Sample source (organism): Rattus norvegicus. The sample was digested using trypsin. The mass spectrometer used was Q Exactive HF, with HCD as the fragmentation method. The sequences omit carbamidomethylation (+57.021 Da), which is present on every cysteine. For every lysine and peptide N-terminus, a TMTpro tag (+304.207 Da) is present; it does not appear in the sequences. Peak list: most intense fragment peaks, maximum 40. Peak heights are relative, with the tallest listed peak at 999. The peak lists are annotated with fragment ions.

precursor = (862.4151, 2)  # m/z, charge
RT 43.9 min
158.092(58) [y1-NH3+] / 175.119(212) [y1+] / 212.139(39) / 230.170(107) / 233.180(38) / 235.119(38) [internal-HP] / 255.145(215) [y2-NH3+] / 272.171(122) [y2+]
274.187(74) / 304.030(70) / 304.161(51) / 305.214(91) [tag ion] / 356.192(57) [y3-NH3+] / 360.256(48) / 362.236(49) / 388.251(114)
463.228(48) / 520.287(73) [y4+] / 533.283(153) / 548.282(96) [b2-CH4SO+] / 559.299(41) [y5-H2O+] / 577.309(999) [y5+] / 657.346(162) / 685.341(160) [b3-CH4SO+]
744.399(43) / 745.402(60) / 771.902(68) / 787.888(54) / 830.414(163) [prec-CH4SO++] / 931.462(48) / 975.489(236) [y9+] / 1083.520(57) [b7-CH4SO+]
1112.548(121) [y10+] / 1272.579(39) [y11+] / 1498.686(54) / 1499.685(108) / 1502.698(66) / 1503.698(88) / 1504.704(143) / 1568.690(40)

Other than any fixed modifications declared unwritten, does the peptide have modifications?
Yes, the peptide carries oxidation on M1.

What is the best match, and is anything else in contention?
#1 M[Oxidation]CHPSVDGFTPR 0.99

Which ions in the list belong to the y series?
y1, y2, y4, y5, y9, y10 and y11.

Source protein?
Carbamoyl-phosphate synthase [ammonia], mitochondrial (Cps1, P07756), residues 815 to 826.